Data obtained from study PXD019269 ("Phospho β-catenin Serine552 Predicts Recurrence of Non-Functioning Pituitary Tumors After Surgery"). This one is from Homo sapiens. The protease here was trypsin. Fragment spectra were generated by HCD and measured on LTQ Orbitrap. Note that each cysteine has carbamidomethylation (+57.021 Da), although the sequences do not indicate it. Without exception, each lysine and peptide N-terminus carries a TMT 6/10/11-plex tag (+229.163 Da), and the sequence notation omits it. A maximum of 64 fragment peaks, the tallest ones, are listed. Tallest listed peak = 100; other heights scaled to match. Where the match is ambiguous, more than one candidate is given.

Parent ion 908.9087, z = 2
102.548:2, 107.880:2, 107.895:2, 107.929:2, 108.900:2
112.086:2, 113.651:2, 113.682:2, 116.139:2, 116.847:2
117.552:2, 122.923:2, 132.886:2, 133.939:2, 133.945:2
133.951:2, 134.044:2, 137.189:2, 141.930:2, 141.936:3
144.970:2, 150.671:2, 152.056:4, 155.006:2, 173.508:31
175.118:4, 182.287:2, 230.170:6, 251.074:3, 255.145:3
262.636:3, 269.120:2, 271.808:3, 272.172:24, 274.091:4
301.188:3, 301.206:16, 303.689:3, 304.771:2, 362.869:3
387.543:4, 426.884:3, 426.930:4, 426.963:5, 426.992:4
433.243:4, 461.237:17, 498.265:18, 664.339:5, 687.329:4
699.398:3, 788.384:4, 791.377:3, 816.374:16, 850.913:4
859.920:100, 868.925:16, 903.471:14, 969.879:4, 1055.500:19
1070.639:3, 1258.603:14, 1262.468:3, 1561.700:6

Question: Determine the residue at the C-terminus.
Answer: Arginine [R].

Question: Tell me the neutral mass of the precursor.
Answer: Neutral mass: 1815.803 Da; formula: (m/z − 1.00728) × 2.

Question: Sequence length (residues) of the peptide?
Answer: The peptide is 14 residues long.

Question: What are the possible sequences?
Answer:
1) ACPEEPAAPS(ph)PEPR (confidence 0.99)

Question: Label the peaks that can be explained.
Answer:
* 175.118 = y1+
* 272.172 = y2+
* 498.265 = y4+
* 301.206 = b1+
* 461.237 = b2+
* 687.329 = b4+
* 816.374 = b5+
* 1055.500 = b8+
* 255.145 = y2-NH3+
* 664.339 = y6-H3PO4+
* 903.471 = y9-H3PO4+
* 1258.603 = y12-H3PO4+
* 433.243 = a2+
* 788.384 = a5+
* 859.920 = parent-H3PO4++
* 112.086 = imm. R-NH3
* 230.170 = whole tag

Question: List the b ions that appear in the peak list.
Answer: b1, b2, b4, b5 and b8.

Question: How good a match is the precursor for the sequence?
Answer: Referenced to the computed m/z of 908.9106, the error is -2.0 ppm.

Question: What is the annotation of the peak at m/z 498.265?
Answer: The peak at m/z 498.265 is the ion y4+, which here means the last 4 residues (PEPR), charge 1+.

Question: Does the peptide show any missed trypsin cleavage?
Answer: The peptide contains none.